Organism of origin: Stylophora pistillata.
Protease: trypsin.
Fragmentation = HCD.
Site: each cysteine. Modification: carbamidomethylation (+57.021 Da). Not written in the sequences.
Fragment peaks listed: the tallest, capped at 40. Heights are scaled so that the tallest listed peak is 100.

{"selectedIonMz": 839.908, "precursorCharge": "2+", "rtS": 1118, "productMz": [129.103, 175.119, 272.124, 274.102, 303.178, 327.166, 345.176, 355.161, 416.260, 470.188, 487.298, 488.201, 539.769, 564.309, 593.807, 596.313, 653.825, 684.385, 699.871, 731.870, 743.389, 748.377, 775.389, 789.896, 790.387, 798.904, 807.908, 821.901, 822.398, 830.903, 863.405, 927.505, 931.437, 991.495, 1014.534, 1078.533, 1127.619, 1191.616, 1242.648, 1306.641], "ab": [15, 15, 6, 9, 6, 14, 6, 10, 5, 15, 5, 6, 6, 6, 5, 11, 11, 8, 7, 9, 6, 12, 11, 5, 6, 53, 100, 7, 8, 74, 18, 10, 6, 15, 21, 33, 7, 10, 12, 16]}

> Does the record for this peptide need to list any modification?
Affirmative: oxidation on M11.

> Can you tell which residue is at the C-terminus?
Arginine, symbol R.

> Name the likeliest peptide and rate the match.
ESGVDLSKDNM[Oxidation]ALQR
Probability: 99%

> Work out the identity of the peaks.
175.119  y1+
272.124  internal-GVD
274.102  b3+
303.178  y2+
355.161  b4-H2O+
416.260  y3+
470.188  b5-H2O+
487.298  y4+
488.201  b5+
539.769  y9++
564.309  y10-CH4SO++
596.313  y10++
653.825  y11++
699.871  y13-CH4SO++
731.870  y13++
743.389  y14-CH4SO++
748.377  y6+
775.389  y14++
807.908  prec-CH4SO++
830.903  prec-H2O++
863.405  y7+
927.505  y8-CH4SO+
931.437  b9+
991.495  y8+
1014.534  y9-CH4SO+
1078.533  y9+
1127.619  y10-CH4SO+
1191.616  y10+
1242.648  y11-CH4SO+
1306.641  y11+

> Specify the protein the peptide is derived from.
Stress-70 protein, mitochondrial (HSPA9, A0A2B4SUV2), residues 331 to 345.